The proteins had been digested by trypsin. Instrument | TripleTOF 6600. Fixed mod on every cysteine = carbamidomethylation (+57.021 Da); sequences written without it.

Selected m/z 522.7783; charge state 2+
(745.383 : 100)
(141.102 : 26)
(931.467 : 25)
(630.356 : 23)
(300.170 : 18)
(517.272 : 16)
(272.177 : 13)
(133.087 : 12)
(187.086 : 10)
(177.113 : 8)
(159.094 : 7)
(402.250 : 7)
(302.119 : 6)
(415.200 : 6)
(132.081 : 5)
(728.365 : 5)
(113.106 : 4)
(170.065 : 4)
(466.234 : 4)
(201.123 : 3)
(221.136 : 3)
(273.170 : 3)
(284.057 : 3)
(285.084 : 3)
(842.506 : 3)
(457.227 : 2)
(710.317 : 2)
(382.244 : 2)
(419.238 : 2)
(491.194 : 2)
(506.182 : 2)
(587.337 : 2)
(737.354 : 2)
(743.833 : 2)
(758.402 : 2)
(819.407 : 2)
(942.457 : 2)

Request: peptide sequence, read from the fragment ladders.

The precursor at m/z 522.7783, charge 2+, has a neutral mass of 1043.542 Da.

The y series goes from the C-terminus, and its starting value is water plus a proton (19.018):
y 402.250: +383.232 = a gap (residues unknown)
y 517.272: +115.022 = D
y 630.356: +113.084 = L/I
y 745.383: +115.027 = D
y 931.467: +186.084 = W
MH+ exceeds the last y ion by 113.08, corresponding to L/I

b ladder as read from the N-terminus, with a proton (1.007) as the base:
b2 300.170: +299.163 = possibly L/I + W
b3 415.200: +115.030 = D

Partial sequence: LWDLD(383.232 Da). L stands for leucine or isoleucine, which have the same mass.

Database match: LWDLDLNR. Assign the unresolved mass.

- LNR: calculated 383.228, observed 383.232
Its calculated mass is 1043.540 Da, and the precursor gives 1043.542.

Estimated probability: 0.99
Matched peaks: 402.250 y3, 517.272 y4, 630.356 y5, 745.383 y6, 931.467 y7, 466.234 y7^2, 300.170 b2, 415.200 b3, 457.227 y7-18^2, 272.177 a2, 159.094 immonium W